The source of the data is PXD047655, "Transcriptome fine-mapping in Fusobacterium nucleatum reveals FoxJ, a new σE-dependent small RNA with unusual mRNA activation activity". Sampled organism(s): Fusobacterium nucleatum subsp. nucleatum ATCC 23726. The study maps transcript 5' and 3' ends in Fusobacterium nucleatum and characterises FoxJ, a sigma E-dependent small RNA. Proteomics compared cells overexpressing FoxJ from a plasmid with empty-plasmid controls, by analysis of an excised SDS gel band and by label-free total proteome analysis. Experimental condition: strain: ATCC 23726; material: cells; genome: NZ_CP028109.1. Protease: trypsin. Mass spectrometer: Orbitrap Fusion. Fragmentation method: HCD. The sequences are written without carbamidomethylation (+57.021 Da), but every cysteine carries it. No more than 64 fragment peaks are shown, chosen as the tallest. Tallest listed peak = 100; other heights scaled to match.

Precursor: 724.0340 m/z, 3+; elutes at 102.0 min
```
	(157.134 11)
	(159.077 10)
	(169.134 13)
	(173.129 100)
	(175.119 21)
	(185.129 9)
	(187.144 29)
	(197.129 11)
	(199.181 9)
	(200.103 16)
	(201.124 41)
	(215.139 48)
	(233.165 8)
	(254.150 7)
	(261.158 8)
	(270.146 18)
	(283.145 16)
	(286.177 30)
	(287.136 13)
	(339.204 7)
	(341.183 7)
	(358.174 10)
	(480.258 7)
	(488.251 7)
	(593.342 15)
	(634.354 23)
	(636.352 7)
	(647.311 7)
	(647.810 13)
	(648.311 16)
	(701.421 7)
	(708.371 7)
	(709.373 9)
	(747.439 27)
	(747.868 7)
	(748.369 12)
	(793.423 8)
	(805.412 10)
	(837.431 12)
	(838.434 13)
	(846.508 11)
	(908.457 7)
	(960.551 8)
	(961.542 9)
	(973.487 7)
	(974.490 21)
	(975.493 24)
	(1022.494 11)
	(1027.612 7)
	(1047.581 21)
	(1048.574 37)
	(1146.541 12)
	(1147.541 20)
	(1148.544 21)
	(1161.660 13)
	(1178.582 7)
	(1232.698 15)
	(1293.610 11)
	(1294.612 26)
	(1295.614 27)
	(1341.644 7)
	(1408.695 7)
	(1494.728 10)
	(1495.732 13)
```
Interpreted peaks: 793.42 (y6); 908.46 (y7); 1178.58 (y10); 1341.64 (y11); 974.49 (b9-H2O); 1146.54 (b11-NH3); 215.14 (a2); 975.49 (b9-H2O isotope)
Call: EISPVFGVYGNVDFRVEDK
Certainty: doubtful
Competing matches: ELSPVFGVYGNVDFRVEDK - doubtful
Mass alone cannot separate the I and L versions.
Observed mass: 2169.080 Da